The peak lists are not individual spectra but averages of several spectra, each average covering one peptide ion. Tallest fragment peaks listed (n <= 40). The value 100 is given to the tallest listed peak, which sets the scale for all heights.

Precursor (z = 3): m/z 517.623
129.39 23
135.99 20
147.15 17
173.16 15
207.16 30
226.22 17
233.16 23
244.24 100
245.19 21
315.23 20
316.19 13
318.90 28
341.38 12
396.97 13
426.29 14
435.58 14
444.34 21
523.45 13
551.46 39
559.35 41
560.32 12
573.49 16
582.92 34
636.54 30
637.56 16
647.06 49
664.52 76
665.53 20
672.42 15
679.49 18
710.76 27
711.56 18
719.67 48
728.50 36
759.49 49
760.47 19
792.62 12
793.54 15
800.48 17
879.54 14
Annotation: 147.15 [y1 +K] | 244.24 [y2 +P] | 315.23 [y3 +A] | 444.34 [y4 +E] | 559.35 [y5 +D] | 672.42 [y6 +I] | 759.49 [y7 +S] | 719.67 [y13++] | 551.46 [b5] | 664.52 [b6 +L] | 792.62 [b7 +Q] | 396.97 [b7++] | 879.54 [b8 +S] | 226.22 [y2-H2O] | 426.29 [y4-H2O] | 523.45 [a5] | 636.54 [a6] | 560.32 [y5 isotope] | 665.53 [b6 isotope] | 760.47 [y7 isotope]
Rank 1: LPRPSLQSIDEAPK
Match probability: 99%
Modified residues: none
Chemical formula: C68H115N19O22
Share of listed intensity explained: 57%
Backbone bonds with an ion: 10 of 13

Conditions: Origin (species): Zea mays. Note that fragmentation was by HCD. Expect fragment mass errors of up to 0.5 m/z.